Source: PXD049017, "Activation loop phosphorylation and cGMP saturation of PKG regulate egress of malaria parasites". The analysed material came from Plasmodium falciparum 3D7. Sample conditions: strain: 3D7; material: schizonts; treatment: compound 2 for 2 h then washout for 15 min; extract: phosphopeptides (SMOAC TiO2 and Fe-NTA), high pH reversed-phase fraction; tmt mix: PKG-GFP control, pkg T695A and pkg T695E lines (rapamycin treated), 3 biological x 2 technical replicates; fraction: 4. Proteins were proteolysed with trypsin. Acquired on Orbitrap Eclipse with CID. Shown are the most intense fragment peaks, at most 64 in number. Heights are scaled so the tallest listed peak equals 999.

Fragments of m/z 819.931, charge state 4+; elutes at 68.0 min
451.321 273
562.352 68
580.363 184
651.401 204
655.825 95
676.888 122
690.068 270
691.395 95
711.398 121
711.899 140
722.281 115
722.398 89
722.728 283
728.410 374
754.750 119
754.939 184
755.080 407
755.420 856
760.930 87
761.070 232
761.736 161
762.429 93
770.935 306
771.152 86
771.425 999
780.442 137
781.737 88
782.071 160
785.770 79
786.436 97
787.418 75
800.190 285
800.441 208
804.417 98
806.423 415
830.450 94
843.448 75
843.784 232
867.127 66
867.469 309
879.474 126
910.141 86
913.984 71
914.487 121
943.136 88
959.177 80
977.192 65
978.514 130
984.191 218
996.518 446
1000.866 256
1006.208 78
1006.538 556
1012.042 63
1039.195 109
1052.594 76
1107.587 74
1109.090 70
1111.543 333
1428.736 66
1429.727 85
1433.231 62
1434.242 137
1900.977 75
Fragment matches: 451.321 is y1, 562.352 is b3, 580.363 is y2, 651.401 is y3, 676.888 is b7++, 691.395 is b4, 711.398 is b8-H3PO4++, 711.899 is b8-H3PO4++ M+1, 722.728 is b11+++, 760.930 is b9-H3PO4++, 761.070 is b12+++, 762.429 is y4-H2O, 780.442 is y4, 806.423 is b5, 867.469 is y5, 879.474 is y10++, 913.984 is y11-H3PO4++, 914.487 is y11-H3PO4++ M+1, 978.514 is y6-H2O, 996.518 is y6, 1111.543 is y7, 1434.242 is y17-H2O++
Peptide call: [TMTpro]-SLGEDNK[TMTpro]S[Phospho]VK[TMTpro]DDESEAEK[TMTpro] (confidence 99%)
Formula: C111[13C]28H231N26[15N]8O52P | Calculated mass: 3275.6916 Da | Measured neutral mass: 3275.695 Da | Residues the ladder does not order: S1-G3, N6-K7, V9-D11